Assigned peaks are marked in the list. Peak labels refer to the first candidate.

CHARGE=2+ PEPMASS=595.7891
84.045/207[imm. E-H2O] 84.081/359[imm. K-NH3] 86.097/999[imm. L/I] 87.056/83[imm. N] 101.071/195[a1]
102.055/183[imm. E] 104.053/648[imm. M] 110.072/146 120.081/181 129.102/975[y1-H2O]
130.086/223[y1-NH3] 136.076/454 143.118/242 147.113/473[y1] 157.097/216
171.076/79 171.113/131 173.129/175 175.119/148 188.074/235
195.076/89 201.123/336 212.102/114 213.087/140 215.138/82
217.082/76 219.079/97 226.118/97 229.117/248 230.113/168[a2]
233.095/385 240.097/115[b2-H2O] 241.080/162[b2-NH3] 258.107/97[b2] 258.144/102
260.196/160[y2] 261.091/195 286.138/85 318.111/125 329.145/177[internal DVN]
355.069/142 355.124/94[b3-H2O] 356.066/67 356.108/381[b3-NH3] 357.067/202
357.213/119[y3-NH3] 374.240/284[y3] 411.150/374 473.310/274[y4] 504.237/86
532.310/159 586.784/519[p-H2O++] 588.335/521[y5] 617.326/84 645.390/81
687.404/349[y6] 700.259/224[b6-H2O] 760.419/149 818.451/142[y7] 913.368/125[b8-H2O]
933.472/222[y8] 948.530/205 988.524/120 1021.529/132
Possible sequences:
  QEDMVDVNLK - 99%
PTMs: none
Molecular formula: C49H83N13O19S
Share of listed intensity explained: 59%
Bonds covered: 8 of 9
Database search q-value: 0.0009
Order not shown by the fragments: Q1-E2
Probable co-eluting peptide: MEGVESYDIDIKEQK/3 at m/z 595.29, with 261.091: b2; 318.111: b3; 532.310: y4; 645.390: y5; 760.419: y6

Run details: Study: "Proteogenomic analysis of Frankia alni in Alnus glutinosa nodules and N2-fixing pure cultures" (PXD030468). Conditions of this sample: organism: Frankia alni; strain: ACN14a. The protease used was trypsin. Instrument = Q Exactive HF.